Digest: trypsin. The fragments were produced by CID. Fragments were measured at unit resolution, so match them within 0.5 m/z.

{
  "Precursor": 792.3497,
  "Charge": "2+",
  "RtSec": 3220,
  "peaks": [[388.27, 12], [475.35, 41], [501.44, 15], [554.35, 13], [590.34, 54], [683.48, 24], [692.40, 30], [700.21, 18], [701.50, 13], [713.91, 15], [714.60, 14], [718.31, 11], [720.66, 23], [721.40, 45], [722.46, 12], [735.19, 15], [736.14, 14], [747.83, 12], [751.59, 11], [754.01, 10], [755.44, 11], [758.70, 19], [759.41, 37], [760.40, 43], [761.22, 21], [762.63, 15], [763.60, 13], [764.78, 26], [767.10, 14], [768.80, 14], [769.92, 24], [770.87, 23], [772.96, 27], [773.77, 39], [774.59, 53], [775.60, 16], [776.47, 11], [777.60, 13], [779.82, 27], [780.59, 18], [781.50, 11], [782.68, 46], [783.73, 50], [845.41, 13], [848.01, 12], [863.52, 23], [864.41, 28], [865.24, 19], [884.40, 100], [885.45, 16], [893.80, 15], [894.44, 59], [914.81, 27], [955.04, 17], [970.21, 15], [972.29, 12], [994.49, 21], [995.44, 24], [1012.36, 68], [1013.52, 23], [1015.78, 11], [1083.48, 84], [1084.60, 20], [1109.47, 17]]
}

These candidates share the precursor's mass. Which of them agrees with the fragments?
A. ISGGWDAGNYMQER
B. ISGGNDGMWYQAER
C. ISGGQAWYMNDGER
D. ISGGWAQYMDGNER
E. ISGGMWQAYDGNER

D
Matched fragment ions of the b and y series: 4 for A, 2 for B, 8 for C, 13 for D and 7 for E.

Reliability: near certain, 99%
Assignments:
ion	m/z
y7	884.40
y9	1083.48
y8	1012.36
y5	590.34
prec-H2O(2+)	783.73
y6	721.40
y4	475.35
y12(2+)	692.40
y8-NH3	995.44
b7-NH3 or y12-H2O(2+)	683.48
b8	863.52
y8 isotope	1013.52
b9	994.49
y9 isotope	1084.60
b10	1109.47
y7 isotope	885.45
b5	501.44
b8-H2O	845.41
b6-H2O	554.35
y6 isotope	722.46